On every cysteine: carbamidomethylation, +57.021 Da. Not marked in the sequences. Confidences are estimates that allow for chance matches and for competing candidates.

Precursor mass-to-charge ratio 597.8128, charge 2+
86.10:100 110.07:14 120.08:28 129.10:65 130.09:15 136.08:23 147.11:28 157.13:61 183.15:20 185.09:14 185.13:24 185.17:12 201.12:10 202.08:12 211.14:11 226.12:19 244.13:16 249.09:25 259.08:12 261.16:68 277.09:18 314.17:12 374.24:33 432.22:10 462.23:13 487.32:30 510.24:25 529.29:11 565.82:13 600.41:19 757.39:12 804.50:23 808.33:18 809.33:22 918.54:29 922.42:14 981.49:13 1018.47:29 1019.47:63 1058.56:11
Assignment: M(ox)ENGFLLINK
Confidence: 99%
Competing matches: n/a
Mods: oxidation on M1 | Formula: C53H87N13O16S | Calculated monoisotopic mass: 1193.6114 Da | Precursor mass error: -0.3 ppm | Backbone bonds with an ion: 7 of 9 | Observed mass: 1193.611 Da
Explained peaks: {"147.11": "y1", "261.16": "y2", "374.24": "y3", "487.32": "y4", "600.41": "y5", "804.50": "y7", "918.54": "y8", "277.09": "b2", "129.10": "y1-H2O", "130.09": "y1-NH3", "244.13": "y2-NH3", "259.08": "b2-H2O", "757.39": "b7-CH4SO", "249.09": "a2", "565.82": "prec-CH4SO(2+)", "432.22": "internal-NGFL", "86.10": "imm(L/I)", "120.08": "imm(F)"}

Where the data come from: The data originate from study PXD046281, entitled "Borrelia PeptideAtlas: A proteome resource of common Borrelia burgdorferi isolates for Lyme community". The sample was prepared from Borreliella burgdorferi. Conditions of this sample: run type: fraction series; strain: B31-5A4; extract: total proteome, high pH reversed-phase fractionation; fraction: fraction 3.